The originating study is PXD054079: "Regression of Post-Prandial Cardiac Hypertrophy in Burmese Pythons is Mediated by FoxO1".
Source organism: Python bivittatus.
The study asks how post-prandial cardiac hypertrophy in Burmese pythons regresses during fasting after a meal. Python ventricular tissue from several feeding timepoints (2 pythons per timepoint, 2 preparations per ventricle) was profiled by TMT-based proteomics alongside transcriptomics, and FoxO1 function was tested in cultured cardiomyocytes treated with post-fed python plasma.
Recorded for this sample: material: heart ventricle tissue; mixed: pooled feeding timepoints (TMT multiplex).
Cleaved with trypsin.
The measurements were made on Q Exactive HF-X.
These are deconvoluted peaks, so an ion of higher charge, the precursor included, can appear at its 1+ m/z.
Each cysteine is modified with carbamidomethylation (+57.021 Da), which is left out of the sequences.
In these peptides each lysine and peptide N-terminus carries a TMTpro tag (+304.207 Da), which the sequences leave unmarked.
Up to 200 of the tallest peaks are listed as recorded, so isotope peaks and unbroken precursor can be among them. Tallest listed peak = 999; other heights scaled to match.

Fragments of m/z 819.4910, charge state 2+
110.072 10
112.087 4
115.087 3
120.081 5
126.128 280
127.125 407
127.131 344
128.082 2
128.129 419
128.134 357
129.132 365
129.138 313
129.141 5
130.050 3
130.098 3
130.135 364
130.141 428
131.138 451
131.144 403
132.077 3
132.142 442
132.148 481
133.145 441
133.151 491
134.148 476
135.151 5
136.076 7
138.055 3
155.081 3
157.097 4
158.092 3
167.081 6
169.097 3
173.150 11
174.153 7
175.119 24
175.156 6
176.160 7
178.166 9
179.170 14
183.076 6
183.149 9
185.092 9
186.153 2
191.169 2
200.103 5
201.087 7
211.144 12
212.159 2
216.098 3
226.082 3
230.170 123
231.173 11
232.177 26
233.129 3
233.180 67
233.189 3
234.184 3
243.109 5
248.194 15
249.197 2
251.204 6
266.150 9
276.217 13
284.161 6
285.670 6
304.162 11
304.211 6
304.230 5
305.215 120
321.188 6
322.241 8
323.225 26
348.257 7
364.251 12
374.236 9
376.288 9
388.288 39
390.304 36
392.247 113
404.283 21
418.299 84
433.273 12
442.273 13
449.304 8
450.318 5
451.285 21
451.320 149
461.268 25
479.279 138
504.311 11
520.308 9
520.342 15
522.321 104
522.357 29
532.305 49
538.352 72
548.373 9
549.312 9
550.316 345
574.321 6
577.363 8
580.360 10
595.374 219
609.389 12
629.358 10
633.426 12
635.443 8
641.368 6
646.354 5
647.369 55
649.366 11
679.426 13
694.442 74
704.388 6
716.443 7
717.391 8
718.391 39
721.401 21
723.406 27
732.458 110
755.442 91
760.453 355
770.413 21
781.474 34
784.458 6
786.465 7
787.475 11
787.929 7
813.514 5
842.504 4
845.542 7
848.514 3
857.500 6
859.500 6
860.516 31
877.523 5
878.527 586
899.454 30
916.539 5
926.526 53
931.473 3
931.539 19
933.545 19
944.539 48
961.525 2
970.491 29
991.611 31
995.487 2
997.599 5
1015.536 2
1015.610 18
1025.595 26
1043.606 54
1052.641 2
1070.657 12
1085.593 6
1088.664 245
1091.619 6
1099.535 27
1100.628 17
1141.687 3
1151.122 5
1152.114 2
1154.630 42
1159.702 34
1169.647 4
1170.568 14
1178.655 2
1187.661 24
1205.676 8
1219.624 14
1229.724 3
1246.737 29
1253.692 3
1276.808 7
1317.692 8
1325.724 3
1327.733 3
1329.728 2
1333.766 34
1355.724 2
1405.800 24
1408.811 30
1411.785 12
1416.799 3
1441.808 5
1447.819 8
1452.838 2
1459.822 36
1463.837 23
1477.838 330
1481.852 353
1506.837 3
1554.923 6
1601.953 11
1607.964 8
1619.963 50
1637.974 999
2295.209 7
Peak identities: 451.32 is y1 | 538.35 is y2 | 595.37 is y3 | 694.44 is y4 | 781.47 is y5 | 878.53 is y6 | 991.61 is y7 | 1088.66 is y8 | 1159.70 is y9 | 580.36 is y9++ | 1246.74 is y10 | 392.25 is b1 | 479.28 is b2 | 550.32 is b3 | 647.37 is b4 | 760.45 is b5 | 857.50 is b6 | 944.54 is b7 | 1043.61 is b8 | 1100.63 is b9 | 1187.66 is b10 | 520.34 is y2-H2O | 577.36 is y3-H2O | 860.52 is y6-H2O | 1070.66 is y8-H2O | 1141.69 is y9-H2O | 461.27 is b2-H2O | 532.31 is b3-H2O | 629.36 is b4-H2O | 926.53 is b7-H2O | 1025.60 is b8-H2O | 1169.65 is b10-H2O | 364.25 is a1 | 451.29 is a2 | 522.32 is a3 | 732.46 is a5 | 916.54 is a7 | 1015.61 is a8 | 1637.97 is prec | 157.10 is VG internal | 167.08 is PS-H2O internal | 169.10 is AP internal | 183.15 is PL-CO internal | 185.09 is PS internal | 211.14 is PL internal | 266.15 is PSV-H2O internal | 284.16 is PSV internal | 305.22 is cleaved tag | 126.13 is reporter ion | 127.13 is reporter ion | 127.13 is reporter ion | 128.13 is reporter ion | 128.13 is reporter ion | 129.13 is reporter ion | 129.14 is reporter ion | 129.14 is reporter ion | 130.14 is reporter ion | 130.14 is reporter ion | 131.14 is reporter ion | 131.14 is reporter ion | 132.14 is reporter ion | 132.15 is reporter ion | 133.15 is reporter ion | 133.15 is reporter ion | 134.15 is reporter ion | 135.15 is reporter ion
Candidate: SSAPLPSVGSK
Estimated confidence: 99%
Mods: only the fixed ones; Molecular formula: C60[13C]14H126N14[15N]4O22; Monoisotopic mass: 1636.9645 Da; Bond coverage: 10 of 10; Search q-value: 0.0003; Taxon: Python bivittatus; Neutral mass: 1636.967 Da; Residues whose order the peaks leave open: none